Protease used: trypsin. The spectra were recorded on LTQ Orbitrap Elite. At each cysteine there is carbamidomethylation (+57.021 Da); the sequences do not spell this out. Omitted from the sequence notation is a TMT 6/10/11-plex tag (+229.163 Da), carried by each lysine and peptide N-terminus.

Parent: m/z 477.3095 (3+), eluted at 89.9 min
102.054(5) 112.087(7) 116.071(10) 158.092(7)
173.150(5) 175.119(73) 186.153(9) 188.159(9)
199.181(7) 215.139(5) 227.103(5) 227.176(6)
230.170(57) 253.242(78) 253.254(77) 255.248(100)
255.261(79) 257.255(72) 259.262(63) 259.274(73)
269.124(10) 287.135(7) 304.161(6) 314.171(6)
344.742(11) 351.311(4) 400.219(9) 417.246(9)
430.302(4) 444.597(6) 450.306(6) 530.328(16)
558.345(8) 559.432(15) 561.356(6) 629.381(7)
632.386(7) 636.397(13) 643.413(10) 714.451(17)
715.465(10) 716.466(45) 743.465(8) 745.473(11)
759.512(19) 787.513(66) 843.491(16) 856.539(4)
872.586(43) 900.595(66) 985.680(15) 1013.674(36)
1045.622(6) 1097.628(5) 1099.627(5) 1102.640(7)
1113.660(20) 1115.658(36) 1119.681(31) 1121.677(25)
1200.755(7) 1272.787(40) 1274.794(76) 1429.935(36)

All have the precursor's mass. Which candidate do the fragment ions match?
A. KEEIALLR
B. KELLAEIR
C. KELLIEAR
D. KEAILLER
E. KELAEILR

KEAILLER, labeled D.

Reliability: 99%
Annotation: 175.119 is y1 +R, 304.161 is y2 +E, 417.246 is y3 +L, 530.328 is y4 +L, 643.413 is y5 +I, 714.451 is y6 +A, 843.491 is y7 +E, 716.466 is b2 +KE, 787.513 is b3 +A, 900.595 is b4 +I, 1013.674 is b5 +L, 158.092 is y1-NH3, 287.135 is y2-NH3, 400.219 is y3-NH3, 559.432 is a1, 759.512 is a3, 985.680 is a5, 715.465 is precursor^2+, 314.171 is int EAI, 102.054 is immonium E, 112.087 is immonium R-NH3, 230.170 is intact tag